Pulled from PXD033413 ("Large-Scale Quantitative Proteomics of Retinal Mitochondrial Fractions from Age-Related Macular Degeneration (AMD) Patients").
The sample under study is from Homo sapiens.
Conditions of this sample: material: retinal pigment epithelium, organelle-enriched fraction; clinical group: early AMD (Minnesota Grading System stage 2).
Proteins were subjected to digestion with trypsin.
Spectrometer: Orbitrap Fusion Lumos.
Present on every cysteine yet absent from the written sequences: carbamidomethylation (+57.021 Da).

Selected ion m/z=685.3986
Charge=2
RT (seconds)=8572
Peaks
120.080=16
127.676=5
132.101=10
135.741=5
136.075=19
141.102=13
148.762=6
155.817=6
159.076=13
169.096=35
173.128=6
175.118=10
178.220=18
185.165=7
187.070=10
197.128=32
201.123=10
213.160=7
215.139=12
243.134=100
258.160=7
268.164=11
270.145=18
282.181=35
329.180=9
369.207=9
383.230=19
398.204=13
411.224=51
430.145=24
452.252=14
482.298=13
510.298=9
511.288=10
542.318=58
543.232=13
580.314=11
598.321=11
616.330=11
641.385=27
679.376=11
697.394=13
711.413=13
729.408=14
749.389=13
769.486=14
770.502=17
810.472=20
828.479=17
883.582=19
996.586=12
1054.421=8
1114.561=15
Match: ISSIQSIVPALEI
How sure: 0.99
Mods: none
Calculated mass: 1368.7864 Da
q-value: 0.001
Taxon: Homo sapiens
Precursor neutral mass: 1368.783 Da
Annotated peaks: [(132.101, "y1"), (542.318, "y5"), (641.385, "y6"), (201.123, "b2"), (616.330, "b6"), (729.408, "b7"), (828.479, "b8"), (243.134, "y2-H2O"), (270.145, "b3-H2O"), (383.230, "b4-H2O"), (511.288, "b5-H2O"), (598.321, "b6-H2O"), (810.472, "b8-H2O"), (173.128, "a2"), (268.164, "int(VPA)"), (282.181, "int(PAL)"), (329.180, "int(SIQ)"), (411.224, "int(PALE)")]